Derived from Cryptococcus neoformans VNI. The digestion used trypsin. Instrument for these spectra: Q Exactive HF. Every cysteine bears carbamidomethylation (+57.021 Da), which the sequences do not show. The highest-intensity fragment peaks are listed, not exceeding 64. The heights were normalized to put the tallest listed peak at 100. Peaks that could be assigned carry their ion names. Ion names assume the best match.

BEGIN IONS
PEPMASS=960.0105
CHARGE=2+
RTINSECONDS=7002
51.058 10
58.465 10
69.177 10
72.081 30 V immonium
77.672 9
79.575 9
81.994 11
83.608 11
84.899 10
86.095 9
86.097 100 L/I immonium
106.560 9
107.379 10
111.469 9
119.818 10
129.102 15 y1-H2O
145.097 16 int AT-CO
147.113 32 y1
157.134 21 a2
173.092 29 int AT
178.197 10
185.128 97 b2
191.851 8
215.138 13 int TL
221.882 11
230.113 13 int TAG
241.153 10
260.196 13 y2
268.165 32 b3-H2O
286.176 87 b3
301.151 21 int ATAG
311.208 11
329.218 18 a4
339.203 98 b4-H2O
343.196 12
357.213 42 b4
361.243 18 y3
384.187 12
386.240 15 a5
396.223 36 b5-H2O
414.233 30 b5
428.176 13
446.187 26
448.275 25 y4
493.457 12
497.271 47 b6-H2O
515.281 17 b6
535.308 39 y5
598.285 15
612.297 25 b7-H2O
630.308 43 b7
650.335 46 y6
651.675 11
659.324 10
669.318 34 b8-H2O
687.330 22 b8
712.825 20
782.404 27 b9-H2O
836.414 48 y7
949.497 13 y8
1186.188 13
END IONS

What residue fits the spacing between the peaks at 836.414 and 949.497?
The peaks are 113.083 apart, matching leucine or isoleucine (L/I) with residue mass 113.084.

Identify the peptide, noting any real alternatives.
IATAGTDGIVAIWDSSTLK - near certain

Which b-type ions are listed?
b2, b3, b4, b5, b6, b7 and b8.

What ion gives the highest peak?
Peak at m/z 86.097, assigned L/I immonium: the immonium ion of leucine or isoleucine.

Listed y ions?
y1, y2, y3, y4, y5, y6, y7 and y8.